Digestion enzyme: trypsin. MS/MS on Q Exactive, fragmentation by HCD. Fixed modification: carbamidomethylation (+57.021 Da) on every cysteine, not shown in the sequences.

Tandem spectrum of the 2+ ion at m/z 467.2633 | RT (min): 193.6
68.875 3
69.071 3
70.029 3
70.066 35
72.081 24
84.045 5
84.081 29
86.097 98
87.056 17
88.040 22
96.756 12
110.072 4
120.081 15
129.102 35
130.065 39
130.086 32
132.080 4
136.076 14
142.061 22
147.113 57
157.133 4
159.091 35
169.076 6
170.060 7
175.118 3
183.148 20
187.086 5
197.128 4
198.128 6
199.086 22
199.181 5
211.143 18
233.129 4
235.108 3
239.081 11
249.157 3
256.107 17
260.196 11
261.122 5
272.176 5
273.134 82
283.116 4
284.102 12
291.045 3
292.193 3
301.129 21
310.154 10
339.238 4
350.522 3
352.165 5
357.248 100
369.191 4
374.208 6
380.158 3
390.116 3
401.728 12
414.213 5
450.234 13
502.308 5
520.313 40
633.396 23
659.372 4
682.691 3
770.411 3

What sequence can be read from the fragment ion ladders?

Precursor: m/z 467.2633; charge: 2+; neutral mass: 932.512 Da.

Reading the y ions from the C-terminus, with water plus a proton (19.018) as the start:
y1 147.113: +128.095 = K
y2 260.196: +113.083 = L/I
y3 357.248: +97.052 = P
y4 520.313: +163.065 = Y
y5 633.396: +113.083 = L/I
Step from the final y ion to the whole peptide (MH+): 300.12 = a gap that fits H + Y, or N + W (order open)

Beginning at a proton (1.007), read the b ions from the N-terminus:
b2 301.129: +300.122 = a gap that fits H + Y, or N + W (order open)
b3 414.213: +113.084 = L/I

That gives <300.122>LYPLK; these steps do not settle the rest. Mass does not tell L from I, so L stands for either.

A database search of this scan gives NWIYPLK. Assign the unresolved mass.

- NW: calculated 300.122, observed 300.122
Peptide mass: 932.512 Da (calculated).

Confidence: firm
Assignments:
- 70.066: immonium P
- 84.081: immonium K-NH3
- 86.097: immonium L/I
- 87.056: a1
- 129.102: y1-H2O
- 130.086: y1-NH3
- 136.076: immonium Y
- 147.113: y1
- 159.091: immonium W
- 183.148: internal PL-CO
- 211.143: internal PL
- 233.129: internal YP-CO
- 260.196: y2
- 261.122: internal YP
- 273.134: a2
- 283.116: b2-H2O
- 284.102: b2-NH3
- 301.129: b2
- 339.238: y3-H2O
- 357.248: y3
- 374.208: internal IYP
- 401.728: y6-NH3²⁺
- 414.213: b3
- 520.313: y4
- 633.396: y5